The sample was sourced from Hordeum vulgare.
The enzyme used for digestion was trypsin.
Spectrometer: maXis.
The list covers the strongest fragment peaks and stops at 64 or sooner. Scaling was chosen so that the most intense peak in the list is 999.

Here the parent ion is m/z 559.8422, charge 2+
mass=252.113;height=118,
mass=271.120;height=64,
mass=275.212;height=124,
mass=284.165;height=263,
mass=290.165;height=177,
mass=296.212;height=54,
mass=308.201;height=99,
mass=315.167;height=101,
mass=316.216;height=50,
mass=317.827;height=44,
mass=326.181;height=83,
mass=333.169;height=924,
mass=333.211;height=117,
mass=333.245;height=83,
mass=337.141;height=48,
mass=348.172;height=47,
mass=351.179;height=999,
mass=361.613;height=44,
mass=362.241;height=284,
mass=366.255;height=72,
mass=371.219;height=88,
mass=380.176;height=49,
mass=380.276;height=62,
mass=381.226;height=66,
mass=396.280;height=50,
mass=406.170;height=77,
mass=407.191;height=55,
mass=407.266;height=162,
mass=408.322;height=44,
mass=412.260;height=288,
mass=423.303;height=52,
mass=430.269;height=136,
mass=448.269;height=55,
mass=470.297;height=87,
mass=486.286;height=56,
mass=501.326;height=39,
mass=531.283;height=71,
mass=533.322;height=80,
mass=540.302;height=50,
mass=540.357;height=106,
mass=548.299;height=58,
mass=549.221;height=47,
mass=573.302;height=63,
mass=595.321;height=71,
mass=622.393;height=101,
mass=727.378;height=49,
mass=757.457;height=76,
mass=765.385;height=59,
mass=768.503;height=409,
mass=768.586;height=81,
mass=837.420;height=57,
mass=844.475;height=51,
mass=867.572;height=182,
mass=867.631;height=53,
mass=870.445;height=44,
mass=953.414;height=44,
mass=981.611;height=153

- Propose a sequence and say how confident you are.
  HNVPIPVSKK
Conf.: secure, 99%

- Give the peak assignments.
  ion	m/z
y(2)+	275.212
y(3)+	362.241
y(7)+	768.503
y(8)+	867.572
y(9)+	981.611
b(2)+	252.113
b(3)+	351.179
b(8)+	844.475
y(5)-H2O+	540.357
b(3)-H2O+	333.169
int(PVS)	284.165
int(PIP)	308.201
int(VPIP)	407.266
int(PVSK)	412.260
int(PIPVSK)	622.393

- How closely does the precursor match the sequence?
  Calc. m/z 559.8377, error +8.1 ppm.

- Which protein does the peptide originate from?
  argininosuccinate synthase (LOC123442236, A0A8I7B3H4), residues 238 to 247.